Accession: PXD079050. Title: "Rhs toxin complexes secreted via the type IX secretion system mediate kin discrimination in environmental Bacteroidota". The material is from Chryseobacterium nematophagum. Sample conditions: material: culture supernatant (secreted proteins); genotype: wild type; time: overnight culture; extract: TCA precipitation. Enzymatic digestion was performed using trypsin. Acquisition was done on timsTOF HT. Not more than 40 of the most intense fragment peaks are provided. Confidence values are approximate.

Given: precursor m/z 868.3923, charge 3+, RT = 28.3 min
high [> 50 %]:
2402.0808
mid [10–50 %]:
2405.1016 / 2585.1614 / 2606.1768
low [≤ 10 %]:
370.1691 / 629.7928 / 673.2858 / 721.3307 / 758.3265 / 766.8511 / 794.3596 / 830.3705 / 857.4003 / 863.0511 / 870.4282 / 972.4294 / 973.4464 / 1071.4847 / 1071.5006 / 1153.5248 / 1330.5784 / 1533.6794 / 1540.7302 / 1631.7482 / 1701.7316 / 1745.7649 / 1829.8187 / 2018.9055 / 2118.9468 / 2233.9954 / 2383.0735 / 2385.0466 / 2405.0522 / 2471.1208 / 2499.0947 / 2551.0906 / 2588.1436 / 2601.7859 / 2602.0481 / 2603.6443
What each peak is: [(2402.0808, "y21"), (2385.0466, "y21-NH3"), (2233.9954, "y19"), (2018.9055, "y17"), (794.3596, "y13^2"), (758.3265, "y6"), (972.4294, "y8"), (673.2858, "y11^2"), (370.1691, "b4"), (857.4003, "y7"), (629.7928, "b12^2"), (1631.7482, "b15"), (766.8511, "b14^2"), (1071.5006, "y9"), (2471.1208, "y22-H2O")]
Plausible peptides:
- NSPANTSTKDLENC(cam)VDVSEHQ(deam)EK 80%
- something unlisted 20%
Neutral mass: 2602.155 Da